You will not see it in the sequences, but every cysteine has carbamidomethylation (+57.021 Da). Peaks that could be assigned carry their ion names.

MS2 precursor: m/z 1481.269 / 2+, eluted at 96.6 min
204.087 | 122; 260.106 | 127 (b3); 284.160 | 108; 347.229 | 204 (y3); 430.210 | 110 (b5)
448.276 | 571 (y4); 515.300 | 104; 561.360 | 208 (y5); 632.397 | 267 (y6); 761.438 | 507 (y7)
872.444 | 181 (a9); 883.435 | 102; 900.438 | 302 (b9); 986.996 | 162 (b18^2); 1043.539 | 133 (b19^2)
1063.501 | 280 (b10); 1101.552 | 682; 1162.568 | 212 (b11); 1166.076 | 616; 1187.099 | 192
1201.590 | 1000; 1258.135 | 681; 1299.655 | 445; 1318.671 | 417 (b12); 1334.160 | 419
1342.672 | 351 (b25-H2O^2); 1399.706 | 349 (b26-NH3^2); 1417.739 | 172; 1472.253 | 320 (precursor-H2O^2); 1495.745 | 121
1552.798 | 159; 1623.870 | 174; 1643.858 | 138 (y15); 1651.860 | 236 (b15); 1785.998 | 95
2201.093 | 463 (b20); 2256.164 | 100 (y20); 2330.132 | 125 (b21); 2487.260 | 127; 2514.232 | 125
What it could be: {"MAGLGLYGHYVRPHVGTYLDEAITSIK": "99%"}
PTMs: none; Molecular formula: C135H209N35O38S; Calculated monoisotopic mass: 2960.5218 Da; Cleavages seen: 15 of 26; Order taken from the database: M1-G3, L4-G5, L6-Y7, G8-H9, P13-V15, G16-Y18, S25-K27

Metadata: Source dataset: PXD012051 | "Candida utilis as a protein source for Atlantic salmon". Derived from Salmo salar. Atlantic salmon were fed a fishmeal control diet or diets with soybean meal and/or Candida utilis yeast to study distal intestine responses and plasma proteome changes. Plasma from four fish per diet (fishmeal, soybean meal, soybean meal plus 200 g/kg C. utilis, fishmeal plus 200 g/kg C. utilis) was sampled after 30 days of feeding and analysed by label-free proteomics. Conditions of this sample: material: blood plasma. Proteins were cut into peptides with trypsin. Instrument of acquisition: Q Exactive.